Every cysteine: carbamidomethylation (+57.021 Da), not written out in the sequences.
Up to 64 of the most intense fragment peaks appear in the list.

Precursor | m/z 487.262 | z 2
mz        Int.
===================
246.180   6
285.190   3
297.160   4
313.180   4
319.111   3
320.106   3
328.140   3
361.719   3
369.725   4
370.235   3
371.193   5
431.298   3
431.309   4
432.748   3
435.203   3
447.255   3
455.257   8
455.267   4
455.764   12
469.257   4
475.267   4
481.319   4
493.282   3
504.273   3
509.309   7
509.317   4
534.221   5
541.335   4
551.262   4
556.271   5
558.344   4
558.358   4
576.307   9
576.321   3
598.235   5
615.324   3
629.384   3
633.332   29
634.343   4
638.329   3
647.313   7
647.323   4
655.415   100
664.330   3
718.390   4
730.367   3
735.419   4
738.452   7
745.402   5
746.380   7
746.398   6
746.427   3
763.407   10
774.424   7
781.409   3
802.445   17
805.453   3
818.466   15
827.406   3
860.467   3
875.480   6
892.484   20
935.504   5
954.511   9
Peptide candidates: {"GNM[+15.9949]PQAIVK": "99%"}
Molecular formula: C41H72N12O13S; Matched intensity: 39%; Backbone bonds with an ion: 5 of 8; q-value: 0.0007; Species: Chryseobacterium nematophagum; Observed mass: 972.509 Da; Residues the ladder does not order: G1-N2, Q5-I7
Ions assigned: 246.180 [y2] | 319.111 [b3] | 455.257 [precursor-CH4SO++] | 509.309 [int PQAIV] | 541.335 [y5-NH3] | 558.358 [y5] | 598.235 [b6-NH3] | 655.415 [y6] | 738.452 [y7-CH4SO] | 763.407 [b8-CH4SO] | 802.445 [y7] | 827.406 [b8]

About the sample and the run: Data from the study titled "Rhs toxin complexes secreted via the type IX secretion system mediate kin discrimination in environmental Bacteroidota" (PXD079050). Taxonomy: Chryseobacterium nematophagum. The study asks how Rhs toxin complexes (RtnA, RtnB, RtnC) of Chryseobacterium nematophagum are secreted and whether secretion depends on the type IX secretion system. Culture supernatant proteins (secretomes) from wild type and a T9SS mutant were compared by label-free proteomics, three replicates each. Experimental condition: material: culture supernatant (secreted proteins); genotype: wild type; time: overnight culture; extract: TCA precipitation. Digestion enzyme: trypsin. Acquisition was done on timsTOF HT.